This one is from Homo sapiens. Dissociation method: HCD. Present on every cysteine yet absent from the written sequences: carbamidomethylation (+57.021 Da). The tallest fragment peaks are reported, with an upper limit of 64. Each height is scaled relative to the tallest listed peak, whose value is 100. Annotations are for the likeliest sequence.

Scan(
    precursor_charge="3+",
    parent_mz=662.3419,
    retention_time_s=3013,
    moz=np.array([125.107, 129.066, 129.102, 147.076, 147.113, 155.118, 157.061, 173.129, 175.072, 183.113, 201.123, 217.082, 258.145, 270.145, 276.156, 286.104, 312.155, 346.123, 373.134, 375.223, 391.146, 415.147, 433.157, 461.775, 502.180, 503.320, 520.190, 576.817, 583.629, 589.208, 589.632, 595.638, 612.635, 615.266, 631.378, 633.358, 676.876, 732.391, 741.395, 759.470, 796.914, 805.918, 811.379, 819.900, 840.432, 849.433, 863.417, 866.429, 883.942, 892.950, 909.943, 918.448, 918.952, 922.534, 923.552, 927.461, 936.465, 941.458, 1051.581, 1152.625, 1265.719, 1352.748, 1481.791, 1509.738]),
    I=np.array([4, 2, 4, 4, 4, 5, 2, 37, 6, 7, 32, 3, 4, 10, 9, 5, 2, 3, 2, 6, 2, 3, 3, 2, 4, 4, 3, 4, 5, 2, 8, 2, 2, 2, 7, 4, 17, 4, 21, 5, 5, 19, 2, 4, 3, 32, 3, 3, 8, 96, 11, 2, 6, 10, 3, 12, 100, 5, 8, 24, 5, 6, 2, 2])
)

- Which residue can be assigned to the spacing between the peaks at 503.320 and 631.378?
  With a residue mass of 128.059, glutamine (Q) matches the gap of 128.058.

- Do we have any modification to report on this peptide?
  No modifications to list.

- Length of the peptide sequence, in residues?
  Peptide length = 17 residues.

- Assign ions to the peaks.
  y1 +K 147.11, y2 +E 276.16, y3 +V 375.22, y4 +K 503.32, y5 +Q 631.38, y6 +K 759.47, y7 +Y 922.53, y7++ 461.78, y8 +E 1051.58, y9 +T 1152.63, y9++ 576.82, y10 +I 1265.72, y10++ 633.36, y11 +S 1352.75, y11++ 676.88, y12 +E 1481.79, y12++ 741.40, y13++ +E 805.92, y14++ +S 849.43, y15++ +S 892.95, y15+++ 595.64, y16++ +S 936.47, b2 +LS 201.12, y1-H2O 129.10, y2-H2O 258.15, y12-H2O++ 732.39, y13-H2O++ 796.91, y14-H2O++ 840.43, y15-H2O++ 883.94, y16-H2O++ 927.46, b2-H2O 183.11, b3-H2O 270.15, b6-H2O 615.27, a2 173.13, SS-CO internal 147.08, SS-H2O internal 157.06, SS internal 175.07, SE internal 217.08, SEE internal 346.12, SSSE internal 391.15, SSEE internal 433.16

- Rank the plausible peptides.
  LSSSEESITEYKQKVEK, probability 0.99